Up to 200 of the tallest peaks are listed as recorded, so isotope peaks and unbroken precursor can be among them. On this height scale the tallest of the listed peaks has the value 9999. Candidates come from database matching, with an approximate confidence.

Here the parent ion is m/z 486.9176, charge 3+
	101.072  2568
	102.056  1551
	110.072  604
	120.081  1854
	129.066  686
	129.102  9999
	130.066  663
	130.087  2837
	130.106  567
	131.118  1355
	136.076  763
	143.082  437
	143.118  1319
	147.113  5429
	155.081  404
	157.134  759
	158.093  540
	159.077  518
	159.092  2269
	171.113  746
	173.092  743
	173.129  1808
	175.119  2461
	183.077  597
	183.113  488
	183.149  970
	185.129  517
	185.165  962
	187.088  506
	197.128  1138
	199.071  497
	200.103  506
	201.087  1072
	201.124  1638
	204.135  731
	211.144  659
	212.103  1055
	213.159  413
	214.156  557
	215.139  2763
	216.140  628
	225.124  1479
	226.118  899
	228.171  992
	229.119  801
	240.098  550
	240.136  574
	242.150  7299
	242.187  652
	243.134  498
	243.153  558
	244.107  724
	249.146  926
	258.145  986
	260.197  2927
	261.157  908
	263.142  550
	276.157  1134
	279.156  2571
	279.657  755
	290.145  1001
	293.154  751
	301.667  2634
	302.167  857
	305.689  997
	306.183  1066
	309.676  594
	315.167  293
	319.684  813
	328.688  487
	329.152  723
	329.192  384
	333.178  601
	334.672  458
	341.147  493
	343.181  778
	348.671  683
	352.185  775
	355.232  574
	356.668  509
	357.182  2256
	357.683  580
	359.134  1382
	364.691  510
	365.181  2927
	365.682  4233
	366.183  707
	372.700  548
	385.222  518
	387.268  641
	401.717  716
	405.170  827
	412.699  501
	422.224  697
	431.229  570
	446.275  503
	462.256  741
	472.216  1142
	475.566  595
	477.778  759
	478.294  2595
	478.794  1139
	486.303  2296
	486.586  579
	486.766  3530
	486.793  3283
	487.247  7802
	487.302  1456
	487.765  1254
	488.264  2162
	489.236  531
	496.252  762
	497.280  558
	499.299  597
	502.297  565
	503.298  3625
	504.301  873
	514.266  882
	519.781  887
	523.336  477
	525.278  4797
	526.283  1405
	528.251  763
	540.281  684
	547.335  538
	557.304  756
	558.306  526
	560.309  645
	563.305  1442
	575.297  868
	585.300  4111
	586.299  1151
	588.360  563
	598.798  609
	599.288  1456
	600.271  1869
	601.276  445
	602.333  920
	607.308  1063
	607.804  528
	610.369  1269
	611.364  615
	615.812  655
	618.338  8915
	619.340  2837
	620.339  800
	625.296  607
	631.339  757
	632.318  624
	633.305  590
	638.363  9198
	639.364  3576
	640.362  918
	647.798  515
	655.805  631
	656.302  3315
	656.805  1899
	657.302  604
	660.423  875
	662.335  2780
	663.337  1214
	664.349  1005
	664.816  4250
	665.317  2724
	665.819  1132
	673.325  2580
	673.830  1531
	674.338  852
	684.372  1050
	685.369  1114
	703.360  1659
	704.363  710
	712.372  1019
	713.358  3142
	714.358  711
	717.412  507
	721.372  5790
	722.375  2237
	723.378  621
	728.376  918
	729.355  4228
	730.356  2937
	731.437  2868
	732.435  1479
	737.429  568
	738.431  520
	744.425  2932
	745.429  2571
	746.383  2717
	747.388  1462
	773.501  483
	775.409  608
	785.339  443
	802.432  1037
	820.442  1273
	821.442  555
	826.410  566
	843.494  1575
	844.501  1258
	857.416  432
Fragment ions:
147.113 → y1 +K
260.197 → y2 +L
446.275 → y3 +W
503.298 → y4 +G
746.383 → y6 +QD
615.812 → y10++
673.325 → y11++ +D
229.119 → b2 +LD
385.222 → b3 +R
514.266 → b4 +E
585.300 → b5 +A
293.154 → b5++
713.358 → b6 +Q
357.182 → b6++
600.271 → b10++
129.102 → y1-H2O
130.087 → y1-NH3
242.187 → y2-H2O
728.376 → y6-H2O
729.355 → y6-NH3
364.691 → y6-H2O++
365.181 → y6-NH3++
857.416 → y7-NH3
607.308 → y10-NH3++
664.816 → y11-NH3++
496.252 → b4-H2O
348.671 → b6-NH3++
412.699 → b7-NH3++
201.124 → a2
557.304 → a5
359.134 → internal DGW
472.216 → internal DREA
101.072 → immonium Q
102.056 → immonium E
159.092 → immonium W
130.106 → y1-H2O isotope
357.683 → b6++ isotope
504.301 → y4 isotope
558.306 → a5 isotope
586.299 → b5 isotope
607.804 → y10-NH3++ isotope
665.317 → y11-NH3++ isotope
665.819 → y11-NH3++ 2nd isotope
673.830 → y11++ isotope
674.338 → y11++ 2nd isotope
714.358 → b6 isotope
730.356 → y6-NH3 isotope
747.388 → y6 isotope
Likeliest peptide: LDREAQQDGWLK
Match confidence: high
Mass error: +3.2 ppm | Backbone bonds with an ion: 10 of 11 | Order taken from the database: Q7-D8

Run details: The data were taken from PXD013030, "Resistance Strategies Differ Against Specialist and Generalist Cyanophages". Enzyme used for proteolysis: trypsin. Fragmentation was carried out by HCD, with Q Exactive as the instrument.